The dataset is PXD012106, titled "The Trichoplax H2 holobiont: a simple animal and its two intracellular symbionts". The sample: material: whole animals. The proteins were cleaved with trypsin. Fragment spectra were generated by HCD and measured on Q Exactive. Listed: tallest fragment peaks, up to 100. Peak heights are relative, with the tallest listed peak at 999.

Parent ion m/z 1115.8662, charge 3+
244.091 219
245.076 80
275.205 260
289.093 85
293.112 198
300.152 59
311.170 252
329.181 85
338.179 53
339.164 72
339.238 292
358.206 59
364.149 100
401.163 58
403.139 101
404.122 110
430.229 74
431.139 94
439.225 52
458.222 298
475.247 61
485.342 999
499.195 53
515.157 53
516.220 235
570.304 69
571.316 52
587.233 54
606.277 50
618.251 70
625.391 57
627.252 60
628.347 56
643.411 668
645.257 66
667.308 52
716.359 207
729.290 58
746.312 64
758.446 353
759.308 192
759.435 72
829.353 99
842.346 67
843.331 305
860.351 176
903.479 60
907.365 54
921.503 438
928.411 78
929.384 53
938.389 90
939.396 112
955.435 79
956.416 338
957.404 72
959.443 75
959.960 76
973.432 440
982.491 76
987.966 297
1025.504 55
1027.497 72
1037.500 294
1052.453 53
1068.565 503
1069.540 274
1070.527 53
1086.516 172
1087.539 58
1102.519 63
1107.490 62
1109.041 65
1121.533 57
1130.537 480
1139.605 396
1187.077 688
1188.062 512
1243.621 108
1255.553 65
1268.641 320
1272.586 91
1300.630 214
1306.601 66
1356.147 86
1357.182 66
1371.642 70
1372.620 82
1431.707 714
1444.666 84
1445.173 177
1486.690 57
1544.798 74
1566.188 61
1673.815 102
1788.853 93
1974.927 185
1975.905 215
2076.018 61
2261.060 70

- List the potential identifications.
  LTNEC(+57.02)QNILGEVGEDEIYEAFYDGTPLKK - near certain, 99%

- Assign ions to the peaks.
  275.205 [y(2) +KK]; 485.342 [y(4) +PL]; 643.411 [y(6) +GT]; 758.446 [y(7) +D]; 921.503 [y(8) +Y]; 1068.565 [y(9) +F]; 1139.605 [y(10) +A]; 570.304 [y(10)++]; 1268.641 [y(11) +E]; 1431.707 [y(12) +Y]; 716.359 [y(12)++]; 1544.798 [y(13) +I]; 1673.815 [y(14) +E]; 1788.853 [y(15) +D]; 959.443 [y(16)++ +E]; 1974.927 [y(17) +G]; 987.966 [y(17)++]; 1037.500 [y(18)++ +V]; 1130.537 [y(20)++ +GE]; 1187.077 [y(21)++ +L]; 1243.621 [y(22)++ +I]; 1300.630 [y(23)++ +N]; 1444.666 [y(25)++ +C(+57.02)Q]; 329.181 [b(3) +LTN]; 458.222 [b(4) +E]; 618.251 [b(5) +C(+57.02)]; 746.312 [b(6) +Q]; 860.351 [b(7) +N]; 973.432 [b(8) +I]; 1086.516 [b(9) +L]; 1272.586 [b(11) +GE]; 1371.642 [b(12) +V]; 625.391 [y(6)-H2O]; 903.479 [y(8)-H2O]; 1121.533 [y(20)-H2O++]; 1356.147 [y(24)-NH3++]; 311.170 [b(3)-H2O]; 729.290 [b(6)-NH3]; 842.346 [b(7)-H2O]; 843.331 [b(7)-NH3]; 955.435 [b(8)-H2O]; 956.416 [b(8)-NH3]; 1255.553 [b(11)-NH3]; 430.229 [a(4)]; 244.091 [int. NE]; 245.076 [int. ED]; 289.093 [int. C(+57.02)Q]; 293.112 [int. YE]; 300.152 [int. LGE]; 339.238 [int. PLK]; 364.149 [int. YEA]; 401.163 [int. VGED]; 403.139 [int. C(+57.02)QN]; 404.122 [int. NEC(+57.02)]; 431.139 [int. GEDE]; 516.220 [int. C(+57.02)QNI]; 1445.173 [y(25)++ 13C]

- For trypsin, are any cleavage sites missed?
  1 altogether: after K28.

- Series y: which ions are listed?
  y2, y4, y6, y7, y8, y9, y10, y11, y12, y13, y14, y15, y16, y17, y18, y20, y21, y22, y23 and y25.